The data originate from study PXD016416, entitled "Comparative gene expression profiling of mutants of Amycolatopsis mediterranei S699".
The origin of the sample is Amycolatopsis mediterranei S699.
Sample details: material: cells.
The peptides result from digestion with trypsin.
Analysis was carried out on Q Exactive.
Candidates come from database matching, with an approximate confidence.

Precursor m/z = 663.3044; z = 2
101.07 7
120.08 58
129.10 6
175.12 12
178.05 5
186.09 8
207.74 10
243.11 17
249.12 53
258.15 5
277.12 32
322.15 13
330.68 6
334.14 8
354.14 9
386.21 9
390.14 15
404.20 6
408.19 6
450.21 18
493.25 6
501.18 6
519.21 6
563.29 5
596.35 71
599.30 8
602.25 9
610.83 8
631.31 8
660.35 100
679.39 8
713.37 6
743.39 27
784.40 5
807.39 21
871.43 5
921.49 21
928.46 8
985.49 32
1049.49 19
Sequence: FEGGQM[Oxidation]PIQM[Oxidation]R
Assignment confidence: confident, 99%
PTMs: oxidation on M6 and oxidation on M10; Precursor mass error: +2.9 ppm; Share of listed intensity explained: 79%; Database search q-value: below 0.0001; Protein: Large ribosomal subunit protein uL15 (rplO, A0A9R0NRC2); Observed mass: 1324.594 Da
Assignments:
101.07 7 Q immonium
120.08 58 F immonium
129.10 6 ?
175.12 12 y1
178.05 5 ?
186.09 8 ?
207.74 10 ?
243.11 17 internal-GGQ
249.12 53 a2
258.15 5 y2-CH4SO
277.12 32 b2
322.15 13 y2
330.68 6 y5²⁺
334.14 8 b3
354.14 9 ?
386.21 9 y3-CH4SO
390.14 15 internal-GGQM[Oxidation]
404.20 6 y6²⁺
408.19 6 ?
450.21 18 y3
493.25 6 ?
501.18 6 ?
519.21 6 b5
563.29 5 y4
596.35 71 y5-CH4SO
599.30 8 ?
602.25 9 ?
610.83 8 ?
631.31 8 ?
660.35 100 y5
679.39 8 ?
713.37 6 ?
743.39 27 y6-CH4SO
784.40 5 ?
807.39 21 y6
871.43 5 ?
921.49 21 ?
928.46 8 ?
985.49 32 y9-CH4SO
1049.49 19 y9